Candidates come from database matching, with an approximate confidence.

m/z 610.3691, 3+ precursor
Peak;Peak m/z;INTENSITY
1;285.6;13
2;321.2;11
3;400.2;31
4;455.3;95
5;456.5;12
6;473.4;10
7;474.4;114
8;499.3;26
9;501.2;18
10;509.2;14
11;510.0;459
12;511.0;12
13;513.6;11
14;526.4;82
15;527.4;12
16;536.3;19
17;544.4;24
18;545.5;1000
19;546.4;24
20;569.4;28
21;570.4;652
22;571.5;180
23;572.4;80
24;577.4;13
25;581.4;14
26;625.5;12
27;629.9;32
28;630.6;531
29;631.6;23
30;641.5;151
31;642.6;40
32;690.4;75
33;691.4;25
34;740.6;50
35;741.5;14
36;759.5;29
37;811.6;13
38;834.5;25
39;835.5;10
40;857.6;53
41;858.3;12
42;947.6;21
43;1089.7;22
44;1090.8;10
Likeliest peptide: [+229.1629]-AEFISGIAAVAPK[+229.1629]P
Confidence: 99%
Formula: C80[13C]8H143N17[15N]2O22
Error: -0.5 ppm
Backbone bonds with an ion: 9 of 13
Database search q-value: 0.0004
Observed mass: 1828.085 Da
Marked peaks:
455.3,y2-H2O
456.5,y2-H2O M+1
474.4,b7++
510.0,b8++
526.4,y9++
545.5,b9++
570.4,y3
571.5,y3 M+1
630.6,b11++
641.5,y4
642.6,y4 M+1
690.4,b4
691.4,b4 M+1
740.6,y5
741.5,y5 M+1
759.5,b5-H2O
834.5,b6
835.5,b6 M+1
857.6,b13++
947.6,b7
1089.7,b9
1090.8,b9 M+1

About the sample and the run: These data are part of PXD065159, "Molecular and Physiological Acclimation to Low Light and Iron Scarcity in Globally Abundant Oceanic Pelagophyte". organism=Pelagomonas calceolata. Sample conditions: strain: CCMP1756; material: cells; medium: Aquil synthetic seawater; mixed conditions: iron replete, deplete and resupply at high and low light, day and night, plus pooled reference; fraction: 9. Proteins were proteolysed with trypsin. The measurements used LTQ Orbitrap Velos as the mass spectrometer and CID for fragmentation. Low-resolution MS/MS; allow 0.5 m/z on fragment masses.